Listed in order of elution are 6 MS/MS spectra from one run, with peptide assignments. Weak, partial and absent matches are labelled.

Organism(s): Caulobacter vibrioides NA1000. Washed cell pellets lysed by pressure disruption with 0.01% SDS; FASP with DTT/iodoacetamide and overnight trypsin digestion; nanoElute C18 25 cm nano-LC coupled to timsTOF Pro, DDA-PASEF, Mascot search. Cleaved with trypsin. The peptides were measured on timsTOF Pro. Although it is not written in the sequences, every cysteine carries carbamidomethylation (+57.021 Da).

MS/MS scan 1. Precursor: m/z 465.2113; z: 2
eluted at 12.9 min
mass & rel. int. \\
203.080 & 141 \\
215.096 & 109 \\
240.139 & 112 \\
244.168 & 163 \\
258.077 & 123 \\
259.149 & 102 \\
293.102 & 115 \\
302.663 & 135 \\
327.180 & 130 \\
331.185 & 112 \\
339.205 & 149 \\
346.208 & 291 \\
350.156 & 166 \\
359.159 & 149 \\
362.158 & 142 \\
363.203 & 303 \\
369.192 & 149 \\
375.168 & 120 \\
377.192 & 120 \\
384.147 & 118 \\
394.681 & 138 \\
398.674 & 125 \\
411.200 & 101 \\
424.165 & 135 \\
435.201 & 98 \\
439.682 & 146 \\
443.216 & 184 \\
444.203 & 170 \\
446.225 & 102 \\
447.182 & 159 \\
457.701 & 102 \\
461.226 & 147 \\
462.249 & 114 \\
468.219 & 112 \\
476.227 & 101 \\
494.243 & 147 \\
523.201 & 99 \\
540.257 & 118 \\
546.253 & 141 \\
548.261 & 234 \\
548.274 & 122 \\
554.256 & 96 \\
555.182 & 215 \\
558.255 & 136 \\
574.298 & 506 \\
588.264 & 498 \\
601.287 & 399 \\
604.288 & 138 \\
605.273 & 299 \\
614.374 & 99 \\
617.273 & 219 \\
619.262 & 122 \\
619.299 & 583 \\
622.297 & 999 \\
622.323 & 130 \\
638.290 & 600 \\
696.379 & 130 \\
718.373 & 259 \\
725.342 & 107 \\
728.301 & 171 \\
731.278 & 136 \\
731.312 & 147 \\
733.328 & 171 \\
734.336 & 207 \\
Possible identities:
1) YQQM(+15.99)TSR	moderate
Fragment assignments: 363.203 (y3) | 638.290 (y5) | 574.298 (y5-CH4SO) | 375.168 (y6-NH3++)

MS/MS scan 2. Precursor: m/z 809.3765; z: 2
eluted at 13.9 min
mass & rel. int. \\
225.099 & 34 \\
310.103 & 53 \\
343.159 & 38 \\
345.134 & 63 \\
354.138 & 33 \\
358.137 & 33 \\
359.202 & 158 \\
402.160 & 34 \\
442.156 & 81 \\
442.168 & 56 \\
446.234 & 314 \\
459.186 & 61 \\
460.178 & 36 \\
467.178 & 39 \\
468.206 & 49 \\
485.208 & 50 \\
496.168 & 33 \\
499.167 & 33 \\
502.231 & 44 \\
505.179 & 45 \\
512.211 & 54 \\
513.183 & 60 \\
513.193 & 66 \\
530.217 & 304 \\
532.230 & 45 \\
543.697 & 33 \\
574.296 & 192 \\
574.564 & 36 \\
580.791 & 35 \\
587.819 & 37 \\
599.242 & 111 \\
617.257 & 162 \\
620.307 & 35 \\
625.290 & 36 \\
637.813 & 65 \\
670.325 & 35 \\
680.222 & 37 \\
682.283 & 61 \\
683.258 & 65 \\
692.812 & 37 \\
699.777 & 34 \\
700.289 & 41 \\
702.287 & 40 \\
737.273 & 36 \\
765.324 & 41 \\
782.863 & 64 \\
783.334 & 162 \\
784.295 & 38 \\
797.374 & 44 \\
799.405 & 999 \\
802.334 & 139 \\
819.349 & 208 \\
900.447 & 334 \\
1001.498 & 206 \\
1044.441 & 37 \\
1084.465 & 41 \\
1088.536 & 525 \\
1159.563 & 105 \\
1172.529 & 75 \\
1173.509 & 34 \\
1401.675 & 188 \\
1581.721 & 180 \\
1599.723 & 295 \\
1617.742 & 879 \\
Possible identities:
1) TDQNASTTPQGASPSR	very strong
Error: -0.4 ppm
Residues the ladder does not order: T1-D2, Q3-N4, P9-Q10, G11-A12, P14-R16
Fragment assignments: 359.202 (y3) | 446.234 (y4) | 574.296 (y6) | 799.405 (y8) | 900.447 (y9) | 1001.498 (y10) | 1088.536 (y11) | 1159.563 (y12) | 1401.675 (y14) | 459.186 (b4) | 530.217 (b5) | 617.257 (b6) | 819.349 (b8) | 1044.441 (b10) | 1172.529 (b12) | 442.156 (b4-NH3) | 512.211 (b5-H2O) | 513.193 (b5-NH3) | 599.242 (b6-H2O) | 700.289 (b7-H2O) | 802.334 (b8-NH3) | 1084.465 (b11-NH3) | 1617.742 (p) | 343.159 (int ASPS) | 358.137 (int DQN)

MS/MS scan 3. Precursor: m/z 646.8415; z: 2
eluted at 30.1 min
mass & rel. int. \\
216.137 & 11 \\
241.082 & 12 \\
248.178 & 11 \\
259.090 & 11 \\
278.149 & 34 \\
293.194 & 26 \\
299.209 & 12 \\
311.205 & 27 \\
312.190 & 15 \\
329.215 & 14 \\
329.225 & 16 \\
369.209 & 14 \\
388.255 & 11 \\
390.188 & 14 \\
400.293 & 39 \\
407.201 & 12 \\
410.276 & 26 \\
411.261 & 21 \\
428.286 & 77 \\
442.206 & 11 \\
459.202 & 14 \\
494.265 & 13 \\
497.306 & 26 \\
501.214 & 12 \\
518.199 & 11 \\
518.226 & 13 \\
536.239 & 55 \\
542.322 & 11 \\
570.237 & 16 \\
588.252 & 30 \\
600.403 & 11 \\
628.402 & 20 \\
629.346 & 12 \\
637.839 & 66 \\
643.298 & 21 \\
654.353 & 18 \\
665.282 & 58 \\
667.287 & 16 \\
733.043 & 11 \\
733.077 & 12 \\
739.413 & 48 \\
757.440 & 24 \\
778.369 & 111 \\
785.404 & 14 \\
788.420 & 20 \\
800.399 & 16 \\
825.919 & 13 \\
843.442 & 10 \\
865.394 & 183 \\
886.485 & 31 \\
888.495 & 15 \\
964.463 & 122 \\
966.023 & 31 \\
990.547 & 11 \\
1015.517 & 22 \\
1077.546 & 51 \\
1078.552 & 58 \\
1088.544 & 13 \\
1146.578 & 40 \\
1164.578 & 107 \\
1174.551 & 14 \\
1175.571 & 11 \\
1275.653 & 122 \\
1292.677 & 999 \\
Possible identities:
1) KSLVSLEEEMK	weak
2) KSLVSIEEEMK	weak
Fragment assignments for the leading candidate: 278.149 (y2) | 407.201 (y3) | 536.239 (y4) | 665.282 (y5) | 778.369 (y6) | 865.394 (y7) | 964.463 (y8) | 1077.546 (y9) | 1164.578 (y10) | 216.137 (b2) | 329.215 (b3) | 428.286 (b4) | 628.402 (b6) | 757.440 (b7) | 886.485 (b8) | 1015.517 (b9) | 1146.578 (b10) | 518.226 (y4-H2O) | 311.205 (b3-H2O) | 312.190 (b3-NH3) | 410.276 (b4-H2O) | 411.261 (b4-NH3) | 497.306 (b5-H2O) | 400.293 (a4) | 600.403 (a6) | 637.839 (p-H2O++) | 1292.677 (p) | 501.214 (int LEEE) | 1078.552 (y9 M+1)

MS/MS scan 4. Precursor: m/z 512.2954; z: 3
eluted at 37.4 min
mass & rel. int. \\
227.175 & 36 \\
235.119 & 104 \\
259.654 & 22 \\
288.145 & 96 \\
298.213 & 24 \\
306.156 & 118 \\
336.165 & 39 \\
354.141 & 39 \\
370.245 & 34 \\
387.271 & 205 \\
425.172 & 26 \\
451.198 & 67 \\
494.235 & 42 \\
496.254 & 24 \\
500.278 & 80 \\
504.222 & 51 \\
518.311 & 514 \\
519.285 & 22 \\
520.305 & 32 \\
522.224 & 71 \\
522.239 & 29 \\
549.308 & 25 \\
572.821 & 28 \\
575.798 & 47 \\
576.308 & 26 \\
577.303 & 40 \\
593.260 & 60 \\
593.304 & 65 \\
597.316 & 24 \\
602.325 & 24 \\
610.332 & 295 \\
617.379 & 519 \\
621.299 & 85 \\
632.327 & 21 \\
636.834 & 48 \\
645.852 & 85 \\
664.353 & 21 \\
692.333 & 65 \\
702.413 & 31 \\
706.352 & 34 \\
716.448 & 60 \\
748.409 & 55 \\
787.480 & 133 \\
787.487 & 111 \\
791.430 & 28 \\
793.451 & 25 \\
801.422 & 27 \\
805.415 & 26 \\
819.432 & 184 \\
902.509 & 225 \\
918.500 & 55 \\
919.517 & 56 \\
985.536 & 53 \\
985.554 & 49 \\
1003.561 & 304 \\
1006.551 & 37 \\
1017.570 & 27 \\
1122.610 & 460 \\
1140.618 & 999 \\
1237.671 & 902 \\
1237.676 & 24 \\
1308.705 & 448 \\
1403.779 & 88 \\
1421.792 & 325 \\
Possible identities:
1) ILAPHTDAVVMLVR	very strong
Error: -3.7 ppm
Residues the ladder does not order: L12-R14
Fragment assignments: 387.271 (y3) | 518.311 (y4) | 617.379 (y5) | 716.448 (y6) | 787.487 (y7) | 902.509 (y8) | 1003.561 (y9) | 1140.618 (y10) | 1237.671 (y11) | 1308.705 (y12) | 1421.792 (y13) | 227.175 (b2) | 298.213 (b3) | 819.432 (b8) | 918.500 (b9) | 1017.570 (b10) | 370.245 (y3-NH3) | 985.554 (y9-H2O) | 1122.610 (y10-H2O) | 610.332 (y11-H2O++) | 645.852 (y12-H2O++) | 1403.779 (y13-H2O) | 801.422 (b8-H2O) | 500.278 (b10-H2O++) | 235.119 (int PH) | 306.156 (int APH) | 336.165 (int PHT) | 354.141 (int HTD) | 621.299 (int PHTDAV)

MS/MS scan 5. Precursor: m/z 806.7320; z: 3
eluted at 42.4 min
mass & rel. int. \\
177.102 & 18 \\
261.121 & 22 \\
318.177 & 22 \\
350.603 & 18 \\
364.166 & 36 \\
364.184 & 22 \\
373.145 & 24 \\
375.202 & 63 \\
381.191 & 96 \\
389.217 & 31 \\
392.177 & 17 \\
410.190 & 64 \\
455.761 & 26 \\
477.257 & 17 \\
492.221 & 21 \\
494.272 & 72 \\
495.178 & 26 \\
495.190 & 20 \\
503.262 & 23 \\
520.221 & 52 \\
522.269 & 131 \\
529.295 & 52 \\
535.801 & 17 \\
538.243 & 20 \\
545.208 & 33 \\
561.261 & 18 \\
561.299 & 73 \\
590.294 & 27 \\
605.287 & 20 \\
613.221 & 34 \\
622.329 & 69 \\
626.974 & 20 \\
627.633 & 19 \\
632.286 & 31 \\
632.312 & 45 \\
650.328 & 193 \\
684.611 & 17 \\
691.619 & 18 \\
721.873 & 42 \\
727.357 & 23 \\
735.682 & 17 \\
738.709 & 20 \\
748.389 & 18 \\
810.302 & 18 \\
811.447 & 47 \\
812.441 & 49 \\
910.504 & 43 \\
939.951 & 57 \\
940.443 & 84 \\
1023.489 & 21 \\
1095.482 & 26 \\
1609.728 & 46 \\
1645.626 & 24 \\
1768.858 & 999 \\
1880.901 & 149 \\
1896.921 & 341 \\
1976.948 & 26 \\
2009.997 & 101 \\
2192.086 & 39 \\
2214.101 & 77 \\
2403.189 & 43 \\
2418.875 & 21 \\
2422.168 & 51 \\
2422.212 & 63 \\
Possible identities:
1) GFGFIQPDNGGGDVFVHISAVER	strong
Error: -0.9 ppm
Residues the ladder does not order: G1-F2, G3-F4, P7-N9, G10-V14, H17-I18, S19-R23
Fragment assignments: 561.299 (y5) | 811.447 (y7) | 910.504 (y8) | 455.761 (y8++) | 529.295 (y9++) | 721.873 (y14++) | 1768.858 (y17) | 1896.921 (y18) | 2009.997 (y19) | 2214.101 (y21) | 522.269 (b5) | 650.328 (b6) | 939.951 (y18-H2O++) | 940.443 (y18-NH3++) | 632.312 (b6-H2O) | 177.102 (a2) | 389.217 (int FIQ)

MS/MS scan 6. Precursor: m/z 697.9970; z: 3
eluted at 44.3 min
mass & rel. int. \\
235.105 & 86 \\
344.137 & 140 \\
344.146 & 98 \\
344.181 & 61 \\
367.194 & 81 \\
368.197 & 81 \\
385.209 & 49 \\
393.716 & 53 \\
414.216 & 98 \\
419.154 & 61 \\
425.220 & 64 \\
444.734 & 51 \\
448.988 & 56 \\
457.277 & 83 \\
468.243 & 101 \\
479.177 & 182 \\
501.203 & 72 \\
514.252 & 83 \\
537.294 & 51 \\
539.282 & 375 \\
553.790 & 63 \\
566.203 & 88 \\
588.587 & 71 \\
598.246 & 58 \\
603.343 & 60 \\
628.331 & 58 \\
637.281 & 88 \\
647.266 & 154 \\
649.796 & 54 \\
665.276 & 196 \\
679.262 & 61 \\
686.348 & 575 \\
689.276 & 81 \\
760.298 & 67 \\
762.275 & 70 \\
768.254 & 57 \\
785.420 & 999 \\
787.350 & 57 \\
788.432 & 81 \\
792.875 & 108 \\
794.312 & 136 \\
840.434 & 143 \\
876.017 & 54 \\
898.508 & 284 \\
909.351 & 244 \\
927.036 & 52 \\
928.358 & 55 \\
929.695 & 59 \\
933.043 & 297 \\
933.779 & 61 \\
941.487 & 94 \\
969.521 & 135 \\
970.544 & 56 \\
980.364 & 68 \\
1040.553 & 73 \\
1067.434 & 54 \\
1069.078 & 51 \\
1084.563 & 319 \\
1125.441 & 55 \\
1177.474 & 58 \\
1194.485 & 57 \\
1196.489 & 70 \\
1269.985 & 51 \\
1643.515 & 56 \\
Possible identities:
1) FTDDSVEDVDAIVFATGYK	very strong
Error: +0.4 ppm
Residues the ladder does not order: F1-D4, D10-A11, G17-K19
Fragment assignments: 367.194 (y3) | 468.243 (y4) | 539.282 (y5) | 686.348 (y6) | 785.420 (y7) | 898.508 (y8) | 1084.563 (y10) | 479.177 (b4) | 566.203 (b5) | 665.276 (b6) | 794.312 (b7) | 909.351 (b8) | 1194.485 (b11) | 647.266 (b6-H2O) | 637.281 (a6) | 344.146 (int VED)